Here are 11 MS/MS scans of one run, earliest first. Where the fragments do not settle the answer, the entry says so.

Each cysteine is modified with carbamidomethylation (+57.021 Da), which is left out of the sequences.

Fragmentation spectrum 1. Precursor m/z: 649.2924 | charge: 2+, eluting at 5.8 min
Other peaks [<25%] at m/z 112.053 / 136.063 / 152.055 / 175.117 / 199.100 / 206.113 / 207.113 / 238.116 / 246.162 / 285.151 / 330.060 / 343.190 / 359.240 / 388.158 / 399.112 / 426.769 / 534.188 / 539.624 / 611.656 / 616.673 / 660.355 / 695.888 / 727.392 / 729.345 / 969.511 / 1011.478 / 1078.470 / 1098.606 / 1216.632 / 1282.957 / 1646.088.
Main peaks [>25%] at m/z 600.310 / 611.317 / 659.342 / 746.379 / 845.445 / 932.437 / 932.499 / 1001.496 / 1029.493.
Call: TPS(+79.97)SVSGNELAR 65% or T(+79.97)PSSVSGNELAR 15% or TPSS(+79.97)VSGNELAR 15%
The doubt is over which residue is modified.
Annotated peaks for the first candidate: {"y1": 175.117, "y3": 359.240, "b5-H2O": 534.188, "precursor-H3PO4^2": 600.310, "y6": 659.342, "y7-NH3": 729.345, "y7": 746.379, "y8": 845.445, "y10-H3PO4": 1001.496}

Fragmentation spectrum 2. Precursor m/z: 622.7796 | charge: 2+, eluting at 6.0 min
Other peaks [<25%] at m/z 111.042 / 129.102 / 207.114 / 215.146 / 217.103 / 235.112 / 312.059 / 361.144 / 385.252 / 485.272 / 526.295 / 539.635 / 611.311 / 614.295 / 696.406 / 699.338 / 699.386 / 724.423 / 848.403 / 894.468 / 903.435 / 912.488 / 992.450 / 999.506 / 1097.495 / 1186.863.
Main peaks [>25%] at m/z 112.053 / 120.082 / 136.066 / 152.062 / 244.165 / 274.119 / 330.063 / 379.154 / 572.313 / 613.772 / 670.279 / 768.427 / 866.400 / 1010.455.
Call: FSGSPVSTGT(+79.97)PK 80% or FSGSPVST(+79.97)GTPK 15%
The doubt is over which residue is modified.
Annotated peaks for the first candidate: {"immonium F": 120.082, "y1-H2O": 129.102, "a2": 207.114, "y2": 244.165, "b3-H2O": 274.119, "b4-H2O": 361.144, "y5-H3PO4": 485.272, "precursor-H2O^2": 613.772, "y6": 670.279, "y8-H3PO4": 768.427, "y8": 866.400, "y10-H3PO4": 912.488, "y10-H2O": 992.450, "y11-H3PO4": 999.506, "y10": 1010.455, "y11": 1097.495}

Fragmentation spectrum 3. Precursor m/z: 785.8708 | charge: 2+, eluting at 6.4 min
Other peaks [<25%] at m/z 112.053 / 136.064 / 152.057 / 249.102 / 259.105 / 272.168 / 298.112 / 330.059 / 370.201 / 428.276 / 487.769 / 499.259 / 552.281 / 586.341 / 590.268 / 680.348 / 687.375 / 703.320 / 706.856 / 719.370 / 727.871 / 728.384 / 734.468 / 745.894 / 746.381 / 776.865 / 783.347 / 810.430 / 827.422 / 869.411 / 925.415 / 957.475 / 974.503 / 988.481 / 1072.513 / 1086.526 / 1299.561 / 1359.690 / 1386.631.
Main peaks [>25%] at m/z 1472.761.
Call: LAGQEFGTT(+79.97)TGRPR 55% or LAGQEFGT(+79.97)TTGRPR 40%
The doubt is over which residue is modified.
Annotated peaks for the first candidate: {"y2": 272.168, "b4": 370.201, "y3": 428.276, "y9-H3PO4^2": 487.769, "b5": 499.259, "y10-H3PO4^2": 552.281, "y5": 586.341, "y13-H3PO4^2": 680.348, "precursor-H2O^2": 776.865, "y8": 925.415, "y9-H3PO4": 974.503, "b10-H3PO4": 988.481, "y9": 1072.513, "b12": 1299.561, "y13-H3PO4": 1359.690, "y12": 1386.631}

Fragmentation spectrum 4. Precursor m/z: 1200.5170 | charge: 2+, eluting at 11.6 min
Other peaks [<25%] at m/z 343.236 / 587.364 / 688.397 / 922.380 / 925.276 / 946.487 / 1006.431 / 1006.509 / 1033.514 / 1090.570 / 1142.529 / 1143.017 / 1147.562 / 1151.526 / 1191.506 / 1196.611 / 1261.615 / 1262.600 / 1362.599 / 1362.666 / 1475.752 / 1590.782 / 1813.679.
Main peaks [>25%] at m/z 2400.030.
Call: FSSSS(+79.97)SFDLTNGGSEETPFPVK 20% or FS(+79.97)SSSSFDLTNGGSEETPFPVK 20% or FSSS(+79.97)SSFDLTNGGSEETPFPVK 15% or FSSSSS(+79.97)FDLTNGGSEETPFPVK 15%
The doubt is over which residue is modified.
Annotated peaks for the first candidate: {"y3": 343.236, "y5": 587.364, "y6": 688.397, "y8": 946.487, "y9": 1033.514, "y11": 1147.562, "precursor-H3PO4^2": 1151.526, "precursor-H2O^2": 1191.506, "y12": 1261.615, "y13": 1362.666, "y14": 1475.752, "y15": 1590.782, "b17": 1813.679, "precursor": 2400.030}

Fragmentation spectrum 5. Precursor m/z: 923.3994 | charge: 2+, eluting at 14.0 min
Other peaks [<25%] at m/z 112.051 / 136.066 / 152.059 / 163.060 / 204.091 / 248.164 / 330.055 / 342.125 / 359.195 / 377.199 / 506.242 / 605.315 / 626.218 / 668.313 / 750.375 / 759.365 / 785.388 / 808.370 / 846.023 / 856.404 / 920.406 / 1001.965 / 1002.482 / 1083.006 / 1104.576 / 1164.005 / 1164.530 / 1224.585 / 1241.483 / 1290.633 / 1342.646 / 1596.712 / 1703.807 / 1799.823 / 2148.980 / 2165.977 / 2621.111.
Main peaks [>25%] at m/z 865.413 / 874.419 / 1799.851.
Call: TEGTS(+79.97)GEKEEIVEETK 40% or TEGT(+79.97)SGEKEEIVEETK 40% or T(+79.97)EGTSGEKEEIVEETK 5%
The doubt is over which residue is modified.
Annotated peaks for the first candidate: {"y2": 248.164, "y3-H2O": 359.195, "y3": 377.199, "y4": 506.242, "y5": 605.315, "y14-H3PO4^2": 759.365, "y14^2": 808.370, "precursor-H3PO4^2": 874.419, "y9": 1104.576, "b11": 1241.483, "y11": 1290.633}

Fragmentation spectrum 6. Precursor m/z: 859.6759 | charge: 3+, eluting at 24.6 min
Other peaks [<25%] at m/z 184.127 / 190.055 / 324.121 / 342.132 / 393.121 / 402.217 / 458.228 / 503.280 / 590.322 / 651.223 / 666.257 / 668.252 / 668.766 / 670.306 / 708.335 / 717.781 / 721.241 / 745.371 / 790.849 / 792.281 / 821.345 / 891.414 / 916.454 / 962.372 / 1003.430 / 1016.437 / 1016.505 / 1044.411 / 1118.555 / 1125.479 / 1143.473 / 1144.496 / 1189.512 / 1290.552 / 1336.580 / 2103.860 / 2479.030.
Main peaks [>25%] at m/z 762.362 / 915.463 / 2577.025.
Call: ETENPDKDDVFS(+79.97)DNEGDSTGPTK 90%
Mods: phosphorylation on S12 | Monoisotopic mass: 2576.0075 Da
Annotated peaks: {"b3-H2O": 342.132, "int. KDDV": 458.228, "y5": 503.280, "y6": 590.322, "b6-H2O": 668.252, "int. PDKDDV": 670.306, "y13^2": 717.781, "y8": 762.362, "y9": 891.414, "y19-H3PO4^2": 1003.430, "b9": 1044.411, "b10-H2O": 1125.479, "b10": 1143.473, "y12-H3PO4": 1189.512, "b11": 1290.552, "y13-H3PO4": 1336.580, "y19": 2103.860, "precursor": 2577.025}

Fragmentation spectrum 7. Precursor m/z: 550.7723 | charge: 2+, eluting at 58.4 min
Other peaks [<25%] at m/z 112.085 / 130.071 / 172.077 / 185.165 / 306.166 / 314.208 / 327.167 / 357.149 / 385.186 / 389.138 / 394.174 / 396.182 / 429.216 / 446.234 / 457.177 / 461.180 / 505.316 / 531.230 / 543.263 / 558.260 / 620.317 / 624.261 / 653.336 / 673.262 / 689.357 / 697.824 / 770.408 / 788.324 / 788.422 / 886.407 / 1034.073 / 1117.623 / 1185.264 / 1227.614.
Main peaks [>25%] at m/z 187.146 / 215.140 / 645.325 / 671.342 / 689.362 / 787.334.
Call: TLVPQTS(+79.97)FK 85%
Mods: phosphorylation on S7 | Monoisotopic mass: 1099.5315 Da
Annotated peaks: {"a2": 187.146, "b2": 215.140, "b3": 314.208, "int. PQT": 327.167, "y6^2": 394.174, "y3": 461.180, "y5-NH3": 673.262, "y6-H3PO4": 689.362, "y6": 787.334, "y7": 886.407}

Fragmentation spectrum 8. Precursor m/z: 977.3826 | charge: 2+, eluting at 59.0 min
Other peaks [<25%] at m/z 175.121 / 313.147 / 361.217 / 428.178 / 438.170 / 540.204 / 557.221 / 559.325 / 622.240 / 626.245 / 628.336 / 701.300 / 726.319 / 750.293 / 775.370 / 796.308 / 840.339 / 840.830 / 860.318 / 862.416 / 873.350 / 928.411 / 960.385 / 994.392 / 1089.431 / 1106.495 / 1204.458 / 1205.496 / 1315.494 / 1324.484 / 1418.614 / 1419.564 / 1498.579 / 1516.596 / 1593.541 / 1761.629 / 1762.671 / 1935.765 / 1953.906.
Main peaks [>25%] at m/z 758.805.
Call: (-17.03)-QYYPSQDESM(+15.99)S(+79.97)PTSVR 98%
Mods: cyclisation to pyroglutamate on the N-terminus, oxidation on M10 and phosphorylation on S11 | Monoisotopic mass: 1952.7499 Da
Annotated peaks: {"y1": 175.121, "y3": 361.217, "int. PSQD": 428.178, "b3": 438.170, "int. PSQDE": 557.221, "y5": 559.325, "b5": 622.240, "y6-H3PO4": 628.336, "y6": 726.319, "y13-NH3^2": 750.293, "y13^2": 758.805, "y7-H3PO4": 775.370, "y14^2": 840.339, "y8-H3PO4": 862.416, "y7": 873.350, "precursor-H3PO4^2": 928.411, "y8": 960.385, "b8": 994.392, "y9": 1089.431, "y10-H3PO4": 1106.495, "y10": 1204.458, "y11-NH3": 1315.494, "y13-H3PO4": 1418.614, "y12": 1419.564, "y13-H2O": 1498.579, "y13": 1516.596, "b13": 1593.541, "b15-H2O": 1761.629}

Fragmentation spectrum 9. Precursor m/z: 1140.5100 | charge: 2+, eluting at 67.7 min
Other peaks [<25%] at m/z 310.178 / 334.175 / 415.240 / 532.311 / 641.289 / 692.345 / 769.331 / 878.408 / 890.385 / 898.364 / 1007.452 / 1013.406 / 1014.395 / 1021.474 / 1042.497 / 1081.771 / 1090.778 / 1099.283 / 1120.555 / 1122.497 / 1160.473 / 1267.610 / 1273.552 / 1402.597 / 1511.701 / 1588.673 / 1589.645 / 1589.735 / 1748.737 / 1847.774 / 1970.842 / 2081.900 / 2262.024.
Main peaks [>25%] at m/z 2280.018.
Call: VVSFVCWELFDEQSDEYK 99%
Mods: only the fixed ones | Monoisotopic mass: 2279.0093 Da
Annotated peaks: {"y2": 310.178, "int. VSF": 334.175, "b4-H2O": 415.240, "b5": 532.311, "y5": 641.289, "b6": 692.345, "y6": 769.331, "b7": 878.408, "y7": 898.364, "b8": 1007.452, "y8": 1013.406, "b9": 1120.555, "y9": 1160.473, "b10": 1267.610, "y10": 1273.552, "y11": 1402.597, "b12": 1511.701, "y12": 1588.673, "y13": 1748.737, "y14": 1847.774, "b16": 1970.842, "y16": 2081.900, "precursor": 2280.018}

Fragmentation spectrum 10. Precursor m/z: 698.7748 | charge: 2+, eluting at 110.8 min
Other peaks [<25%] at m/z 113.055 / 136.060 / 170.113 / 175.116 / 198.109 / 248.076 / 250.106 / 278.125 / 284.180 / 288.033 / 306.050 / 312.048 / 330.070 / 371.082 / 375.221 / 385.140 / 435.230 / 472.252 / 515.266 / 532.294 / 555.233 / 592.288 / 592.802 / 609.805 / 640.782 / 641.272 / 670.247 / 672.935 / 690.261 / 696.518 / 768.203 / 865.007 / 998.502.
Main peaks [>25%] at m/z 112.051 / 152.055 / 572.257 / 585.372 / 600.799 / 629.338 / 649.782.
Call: NYS(+79.97)RS(+79.97)PPPYR 50% or NY(+79.97)SRS(+79.97)PPPYR 35%
The doubt is over which residue is modified.
Annotated peaks for the first candidate: {"y1": 175.116, "y3": 435.230, "y4-NH3": 515.266, "y4": 532.294, "y5": 629.338, "precursor-H3PO4^2": 649.782, "b5-H3PO4": 670.247, "precursor-NH3^2": 690.261, "b5": 768.203}

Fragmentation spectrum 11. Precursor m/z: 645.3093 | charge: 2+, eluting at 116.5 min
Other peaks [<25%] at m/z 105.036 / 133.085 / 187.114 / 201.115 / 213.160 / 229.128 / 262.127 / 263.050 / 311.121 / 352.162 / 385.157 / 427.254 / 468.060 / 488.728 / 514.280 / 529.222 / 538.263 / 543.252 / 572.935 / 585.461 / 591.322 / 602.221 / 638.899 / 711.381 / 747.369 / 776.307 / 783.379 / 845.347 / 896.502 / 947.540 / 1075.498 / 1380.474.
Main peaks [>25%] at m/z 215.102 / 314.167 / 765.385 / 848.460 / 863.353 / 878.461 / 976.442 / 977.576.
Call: DVVLSSS(+79.97)SFLR 65% or DVVLSSSS(+79.97)FLR 30%
The doubt is over which residue is modified.
Annotated peaks for the first candidate: {"int. VL": 213.160, "b2": 215.102, "b3": 314.167, "b4": 427.254, "y8^2": 488.728, "b5": 514.280, "y9^2": 538.263, "y5-H3PO4": 591.322, "y7-H3PO4": 765.385, "y7-H2O": 845.347, "y7": 863.353, "y8-H3PO4": 878.461, "y8": 976.442, "y9": 1075.498}

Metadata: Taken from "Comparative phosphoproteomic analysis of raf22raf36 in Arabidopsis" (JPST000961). In terms of species, the sample is from Arabidopsis thaliana. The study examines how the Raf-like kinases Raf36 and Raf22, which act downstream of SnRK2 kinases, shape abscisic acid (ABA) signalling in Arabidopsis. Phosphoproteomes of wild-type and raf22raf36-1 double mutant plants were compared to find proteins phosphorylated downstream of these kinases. Phosphopeptide-enriched protein digests from Arabidopsis plants analysed by LC-MS/MS on a TripleTOF 5600. Digestion was done with trypsin. MS/MS acquired on TripleTOF 5600.